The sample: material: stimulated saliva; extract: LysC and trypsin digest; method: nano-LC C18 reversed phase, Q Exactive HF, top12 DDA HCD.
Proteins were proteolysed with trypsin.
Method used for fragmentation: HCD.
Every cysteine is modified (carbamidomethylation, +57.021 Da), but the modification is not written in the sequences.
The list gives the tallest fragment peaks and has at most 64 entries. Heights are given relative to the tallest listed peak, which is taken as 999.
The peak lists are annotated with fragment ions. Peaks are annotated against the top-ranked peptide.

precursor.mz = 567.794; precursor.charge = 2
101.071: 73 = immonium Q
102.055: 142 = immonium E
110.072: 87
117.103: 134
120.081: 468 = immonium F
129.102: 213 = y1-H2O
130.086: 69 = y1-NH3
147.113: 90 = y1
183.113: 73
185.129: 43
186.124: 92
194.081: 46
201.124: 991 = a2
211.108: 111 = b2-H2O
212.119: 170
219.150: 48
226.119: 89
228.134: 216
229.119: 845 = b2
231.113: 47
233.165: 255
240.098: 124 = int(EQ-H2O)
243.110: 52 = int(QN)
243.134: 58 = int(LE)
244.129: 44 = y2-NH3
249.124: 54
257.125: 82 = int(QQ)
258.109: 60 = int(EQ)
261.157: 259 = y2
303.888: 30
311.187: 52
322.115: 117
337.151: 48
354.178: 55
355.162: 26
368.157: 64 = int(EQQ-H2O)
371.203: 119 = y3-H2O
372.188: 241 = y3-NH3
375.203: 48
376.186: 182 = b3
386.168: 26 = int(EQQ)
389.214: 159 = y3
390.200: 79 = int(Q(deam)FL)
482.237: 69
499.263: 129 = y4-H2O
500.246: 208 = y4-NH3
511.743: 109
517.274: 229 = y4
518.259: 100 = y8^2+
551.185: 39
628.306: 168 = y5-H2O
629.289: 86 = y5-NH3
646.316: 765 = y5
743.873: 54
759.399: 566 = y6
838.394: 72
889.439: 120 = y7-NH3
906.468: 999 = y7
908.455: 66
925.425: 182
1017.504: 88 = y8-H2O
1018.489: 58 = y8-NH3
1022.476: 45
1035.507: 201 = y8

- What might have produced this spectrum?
  VQ(deam)FLEQQNK [firm]

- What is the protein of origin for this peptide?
  Keratin, type II cytoskeletal 4 (KRT4, P19013), residues 155 to 163.